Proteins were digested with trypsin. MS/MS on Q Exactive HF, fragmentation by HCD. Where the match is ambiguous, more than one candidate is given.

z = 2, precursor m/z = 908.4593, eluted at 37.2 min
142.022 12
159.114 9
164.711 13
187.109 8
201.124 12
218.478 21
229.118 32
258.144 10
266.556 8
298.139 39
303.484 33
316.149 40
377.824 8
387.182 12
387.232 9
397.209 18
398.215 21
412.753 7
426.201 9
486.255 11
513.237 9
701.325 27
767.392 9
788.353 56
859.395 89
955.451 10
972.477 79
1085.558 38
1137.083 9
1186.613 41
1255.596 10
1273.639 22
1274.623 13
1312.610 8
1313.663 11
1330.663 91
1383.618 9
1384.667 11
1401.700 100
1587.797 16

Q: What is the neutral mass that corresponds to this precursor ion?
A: The expression (m/z − 1.00728) × 2 evaluates to 1814.904 Da.

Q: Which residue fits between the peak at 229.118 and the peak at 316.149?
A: The separation is 87.031, consistent with serine (S) at residue mass 87.032.

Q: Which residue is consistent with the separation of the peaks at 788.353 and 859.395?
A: A residue mass of 71.037, that of alanine (A), matches the observed gap of 71.042.

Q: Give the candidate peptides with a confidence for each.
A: VESVAGSTLLASSTDNHK
Probability: 0.99

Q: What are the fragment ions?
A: 1401.700 = y14 | 1330.663 = y13 | 859.395 = y8 | 972.477 = y9 | 788.353 = y7 | 1186.613 = y11 | 316.149 = b3 | 298.139 = b3-H2O | 1085.558 = y10 | 229.118 = b2 | 701.325 = y6 | 1273.639 = y12 | 398.215 = y3 | 397.209 = b4-H2O | 1587.797 = y16 | 201.124 = a2 | 1384.667 = y14-NH3 | 486.255 = b5 | 258.144 = internal SVA | 955.451 = y9-NH3 | 159.114 = internal SV-CO | 513.237 = y4 | 187.109 = internal SV

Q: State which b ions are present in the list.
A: b2, b3 and b5.

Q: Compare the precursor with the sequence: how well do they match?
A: That is an error of +1.7 ppm, since the calculated m/z is 908.4578.